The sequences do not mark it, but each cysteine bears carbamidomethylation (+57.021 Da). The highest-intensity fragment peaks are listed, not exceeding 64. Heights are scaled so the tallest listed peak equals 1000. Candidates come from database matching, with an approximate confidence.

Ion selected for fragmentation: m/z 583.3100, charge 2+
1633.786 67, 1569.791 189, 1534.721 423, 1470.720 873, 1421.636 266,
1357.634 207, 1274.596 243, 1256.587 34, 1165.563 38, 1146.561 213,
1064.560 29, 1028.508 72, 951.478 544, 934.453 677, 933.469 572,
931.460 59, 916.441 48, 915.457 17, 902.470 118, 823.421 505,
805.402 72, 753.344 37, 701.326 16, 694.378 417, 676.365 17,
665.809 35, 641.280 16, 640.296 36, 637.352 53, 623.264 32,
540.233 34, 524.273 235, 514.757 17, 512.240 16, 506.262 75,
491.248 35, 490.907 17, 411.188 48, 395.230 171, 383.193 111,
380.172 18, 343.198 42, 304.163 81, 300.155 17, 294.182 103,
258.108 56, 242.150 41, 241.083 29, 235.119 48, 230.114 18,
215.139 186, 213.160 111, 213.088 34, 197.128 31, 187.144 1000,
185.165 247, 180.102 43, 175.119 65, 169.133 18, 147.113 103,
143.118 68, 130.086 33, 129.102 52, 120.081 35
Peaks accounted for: 147.113: y(1) +K, 294.182: y(2) +F, 395.230: y(3) +T, 524.273: y(4) +E, 637.352: y(5) +I, 694.378: y(6) +G, 823.421: y(7) +E, 951.478: y(8) +Q, 1064.560: y(9) +L, 215.139: b(2) +TL, 343.198: b(3) +Q, 129.102: y(1)-H2O, 130.086: y(1)-NH3, 506.262: y(4)-H2O, 676.365: y(6)-H2O, 933.469: y(8)-H2O, 934.453: y(8)-NH3, 197.128: b(2)-H2O, 512.240: b(5)-NH3, 187.144: a(2), 230.114: int(QE-CO), 242.150: int(LQ), 258.108: int(QE), 300.155: int(EGI), 491.248: int(IETF), 120.081: Imm-F
Peptide call: TLQEGIETFK
Estimated confidence: secure
Modifications: none; Theoretical neutral mass: 1164.6027 Da; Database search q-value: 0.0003; Protein's organism: Trichoplusia ni; Residues the ladder does not order: none

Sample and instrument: Organisms in this study: Spodoptera frugiperda and Trichoplusia ni. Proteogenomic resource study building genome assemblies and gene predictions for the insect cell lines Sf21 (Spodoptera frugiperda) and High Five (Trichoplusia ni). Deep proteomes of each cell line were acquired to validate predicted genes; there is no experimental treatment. Sample conditions: strain: High Five; material: cells; extract: tryptic peptides, high pH reversed-phase prefractionated; method: MaxQuant Andromeda peak list, HCD FTMS. For digestion, trypsin was used. Fragments with a clear isotope pattern were recalculated as singly charged ions.